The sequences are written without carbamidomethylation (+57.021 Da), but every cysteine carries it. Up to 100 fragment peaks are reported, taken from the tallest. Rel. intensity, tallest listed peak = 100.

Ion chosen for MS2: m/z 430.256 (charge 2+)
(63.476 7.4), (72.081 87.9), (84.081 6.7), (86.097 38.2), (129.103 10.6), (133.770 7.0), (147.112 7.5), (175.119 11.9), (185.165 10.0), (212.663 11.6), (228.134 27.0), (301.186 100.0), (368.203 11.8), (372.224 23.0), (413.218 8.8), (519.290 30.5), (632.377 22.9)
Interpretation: AGVLFAPGK
Certainty: very high, 99%
Formula: C41H66N10O10 | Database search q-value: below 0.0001 | Protein match: NADP-specific glutamate dehydrogenase (gdhA, A0ACD4B3I3) | Residues: 370-378 | Measured neutral mass: 858.497 Da | Order taken from the database: A1-V3, P7-G8
Fragment annotation:
72.081 immonium V
84.081 immonium K-NH3
86.097 immonium L/I
129.103 y1-H2O
147.112 y1
228.134 b3
301.186 y3
372.224 y4
519.290 y5
632.377 y6

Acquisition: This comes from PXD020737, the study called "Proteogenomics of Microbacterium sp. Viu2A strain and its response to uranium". Derived from Microbacterium sp. Experimental condition: strain: Viu2A. The protease used was trypsin. These spectra were measured on Q Exactive HF.